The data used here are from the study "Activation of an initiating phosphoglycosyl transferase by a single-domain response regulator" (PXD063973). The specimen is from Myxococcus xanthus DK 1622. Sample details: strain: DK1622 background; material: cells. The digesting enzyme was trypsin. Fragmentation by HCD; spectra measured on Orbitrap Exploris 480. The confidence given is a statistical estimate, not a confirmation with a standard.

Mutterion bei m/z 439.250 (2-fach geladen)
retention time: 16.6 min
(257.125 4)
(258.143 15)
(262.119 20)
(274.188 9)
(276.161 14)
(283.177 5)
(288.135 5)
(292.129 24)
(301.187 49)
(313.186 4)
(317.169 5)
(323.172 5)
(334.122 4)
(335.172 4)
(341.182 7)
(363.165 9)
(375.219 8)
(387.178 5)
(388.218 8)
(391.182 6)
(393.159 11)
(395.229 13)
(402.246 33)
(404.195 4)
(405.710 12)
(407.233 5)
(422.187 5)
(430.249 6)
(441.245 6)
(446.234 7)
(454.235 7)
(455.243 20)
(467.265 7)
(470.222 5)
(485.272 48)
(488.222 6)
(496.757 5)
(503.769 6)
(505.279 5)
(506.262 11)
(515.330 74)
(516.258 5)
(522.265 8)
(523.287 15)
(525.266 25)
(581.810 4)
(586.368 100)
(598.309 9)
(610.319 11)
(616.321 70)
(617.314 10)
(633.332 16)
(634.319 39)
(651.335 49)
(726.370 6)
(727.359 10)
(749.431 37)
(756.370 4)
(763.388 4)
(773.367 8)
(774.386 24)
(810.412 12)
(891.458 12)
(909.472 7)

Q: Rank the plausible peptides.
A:
1. GAYAIQVR (prob. 98%)

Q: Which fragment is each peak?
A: y2 = 274.188, b3 = 292.129, int(AIQ) = 313.186, a4 = 335.172, b4 = 363.165, y6(2+) = 375.219, y3 = 402.246, y4 = 515.330, y5 = 586.368, y6 = 749.431
Probably mixed in: NFMPSPGK, charge 2, m/z 439.21; its peaks: b2 = 262.119, y3 = 301.187, y4 = 388.218, b3 = 393.159, y5 = 485.272